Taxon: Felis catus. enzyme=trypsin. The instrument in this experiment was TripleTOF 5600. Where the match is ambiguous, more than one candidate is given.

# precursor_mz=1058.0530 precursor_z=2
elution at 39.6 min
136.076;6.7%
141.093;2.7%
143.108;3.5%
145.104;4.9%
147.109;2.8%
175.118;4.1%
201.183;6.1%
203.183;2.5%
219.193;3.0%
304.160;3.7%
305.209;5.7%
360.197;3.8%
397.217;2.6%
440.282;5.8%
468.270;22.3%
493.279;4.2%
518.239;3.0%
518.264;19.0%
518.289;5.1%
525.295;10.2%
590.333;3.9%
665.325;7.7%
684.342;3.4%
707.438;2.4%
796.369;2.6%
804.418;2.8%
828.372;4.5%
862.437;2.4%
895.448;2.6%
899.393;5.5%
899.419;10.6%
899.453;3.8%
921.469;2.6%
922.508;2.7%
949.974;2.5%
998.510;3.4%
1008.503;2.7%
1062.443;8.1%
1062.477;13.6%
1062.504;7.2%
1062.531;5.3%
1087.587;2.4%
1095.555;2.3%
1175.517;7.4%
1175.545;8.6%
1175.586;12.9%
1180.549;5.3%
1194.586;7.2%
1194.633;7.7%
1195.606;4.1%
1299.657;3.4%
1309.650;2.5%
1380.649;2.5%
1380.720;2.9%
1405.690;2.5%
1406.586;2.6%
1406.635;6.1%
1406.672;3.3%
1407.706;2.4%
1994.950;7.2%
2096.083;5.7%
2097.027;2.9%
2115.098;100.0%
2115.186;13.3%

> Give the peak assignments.
136.08 imm. Y, 175.12 y(1), 305.21 intact tag, 440.28 a(1), 468.27 b(1), 518.26 y(4), 525.30 b(2), 796.37 y(6), 1008.50 y(8), 1095.56 y(9), 1194.63 y(10), 1309.65 y(11), 1380.65 y(12), 2115.10 parent

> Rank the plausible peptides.
1. (itraq8)-YGPIADVSIVYDQQSR [secure]

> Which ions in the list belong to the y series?
y1, y4, y6, y8, y9, y10, y11 and y12.

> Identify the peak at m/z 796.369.
m/z 796.369 represents y(6), namely the last 6 residues (YDQQSR), charge 1+.